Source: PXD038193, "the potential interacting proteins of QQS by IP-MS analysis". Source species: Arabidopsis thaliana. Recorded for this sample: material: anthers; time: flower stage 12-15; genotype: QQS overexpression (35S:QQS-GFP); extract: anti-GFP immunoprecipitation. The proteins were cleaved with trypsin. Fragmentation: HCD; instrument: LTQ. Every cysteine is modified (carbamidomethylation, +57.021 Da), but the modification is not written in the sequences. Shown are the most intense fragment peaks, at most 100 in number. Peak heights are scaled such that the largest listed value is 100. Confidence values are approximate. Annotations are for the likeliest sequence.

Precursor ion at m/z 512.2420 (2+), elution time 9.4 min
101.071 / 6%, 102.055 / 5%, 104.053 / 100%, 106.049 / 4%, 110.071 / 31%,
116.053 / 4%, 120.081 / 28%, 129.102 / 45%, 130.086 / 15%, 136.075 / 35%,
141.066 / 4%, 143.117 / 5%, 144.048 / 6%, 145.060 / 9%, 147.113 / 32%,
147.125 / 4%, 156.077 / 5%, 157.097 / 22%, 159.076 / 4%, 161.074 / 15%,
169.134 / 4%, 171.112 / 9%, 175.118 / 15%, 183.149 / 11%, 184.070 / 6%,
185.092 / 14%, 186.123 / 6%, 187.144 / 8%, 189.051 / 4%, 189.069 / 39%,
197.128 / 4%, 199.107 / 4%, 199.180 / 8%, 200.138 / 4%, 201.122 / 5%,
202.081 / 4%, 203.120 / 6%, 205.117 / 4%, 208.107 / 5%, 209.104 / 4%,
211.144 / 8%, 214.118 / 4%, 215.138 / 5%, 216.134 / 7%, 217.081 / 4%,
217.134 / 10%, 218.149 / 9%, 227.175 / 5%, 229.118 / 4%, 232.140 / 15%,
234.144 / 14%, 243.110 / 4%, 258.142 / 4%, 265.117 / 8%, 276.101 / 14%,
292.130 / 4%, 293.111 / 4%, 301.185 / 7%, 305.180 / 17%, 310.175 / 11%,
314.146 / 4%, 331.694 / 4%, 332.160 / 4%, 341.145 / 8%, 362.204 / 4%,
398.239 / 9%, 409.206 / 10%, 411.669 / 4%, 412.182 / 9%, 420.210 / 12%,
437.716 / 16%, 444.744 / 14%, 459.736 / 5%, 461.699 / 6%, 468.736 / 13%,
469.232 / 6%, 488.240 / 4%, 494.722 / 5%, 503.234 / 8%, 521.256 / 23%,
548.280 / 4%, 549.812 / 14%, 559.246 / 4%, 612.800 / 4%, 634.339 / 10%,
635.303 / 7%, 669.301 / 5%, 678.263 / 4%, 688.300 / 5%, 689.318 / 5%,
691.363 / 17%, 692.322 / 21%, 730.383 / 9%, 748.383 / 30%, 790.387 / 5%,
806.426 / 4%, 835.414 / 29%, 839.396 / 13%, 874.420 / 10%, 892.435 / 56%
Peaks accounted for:
147.113  y1
362.204  y3
635.303  y6
692.322  y7
839.396  y8
185.092  b2
332.160  b3
129.102  y1-H2O
130.086  y1-NH3
258.142  y2-NH3
314.146  b3-H2O
157.097  a2
503.234  precursor-H2O 2+
101.071  imm. Q
120.081  imm. F
Peptide matches:
#1 SPFGSDASQK, probability 0.95
Calculated monoisotopic mass: 1022.4669 Da
Precursor mass error: +2.5 ppm
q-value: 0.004
Observed mass: 1022.469 Da
Residues the ladder does not order: S1-P2, S5-A7, S8-Q9